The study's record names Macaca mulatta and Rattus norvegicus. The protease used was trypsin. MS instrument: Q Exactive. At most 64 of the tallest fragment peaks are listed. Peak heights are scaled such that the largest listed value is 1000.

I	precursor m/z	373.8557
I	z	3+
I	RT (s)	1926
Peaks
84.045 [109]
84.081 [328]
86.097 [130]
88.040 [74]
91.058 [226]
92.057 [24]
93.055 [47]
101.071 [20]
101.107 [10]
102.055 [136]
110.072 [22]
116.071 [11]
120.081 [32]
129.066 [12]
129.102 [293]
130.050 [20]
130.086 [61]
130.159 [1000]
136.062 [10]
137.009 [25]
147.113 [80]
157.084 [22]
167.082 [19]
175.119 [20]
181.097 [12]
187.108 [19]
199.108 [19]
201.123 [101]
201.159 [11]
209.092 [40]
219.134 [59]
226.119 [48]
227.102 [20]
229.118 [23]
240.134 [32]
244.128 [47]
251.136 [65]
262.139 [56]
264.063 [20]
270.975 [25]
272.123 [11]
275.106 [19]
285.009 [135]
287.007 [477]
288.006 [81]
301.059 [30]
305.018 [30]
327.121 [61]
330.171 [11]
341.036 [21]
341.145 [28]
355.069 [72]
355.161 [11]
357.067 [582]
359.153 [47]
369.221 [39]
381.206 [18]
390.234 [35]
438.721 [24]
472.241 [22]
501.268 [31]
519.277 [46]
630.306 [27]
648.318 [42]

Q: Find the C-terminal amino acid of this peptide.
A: Lysine (K).

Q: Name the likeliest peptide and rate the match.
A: DKDLEEKDK
Estimated confidence: 0.99

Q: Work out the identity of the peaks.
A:
y1+: 147.113
y2+: 262.139
y3+: 390.234
y4+: 519.277
y5+: 648.318
y6++: 381.206
y7++: 438.721
b2+: 244.128
b3+: 359.153
b4+: 472.241
y1-H2O+: 129.102
y1-NH3+: 130.086
y3-NH3++: 187.108
y4-H2O+: 501.268
y4-H2O++: 251.136
y5-H2O+: 630.306
b2-H2O+: 226.119
b2-NH3+: 227.102
b3-H2O+: 341.145
a1+: 88.040
immonium E-H2O: 84.045
immonium K-NH3: 84.081
immonium L/I: 86.097
immonium K: 101.107
immonium E: 102.055

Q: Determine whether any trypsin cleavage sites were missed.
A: 2 in total, after K2 and K7.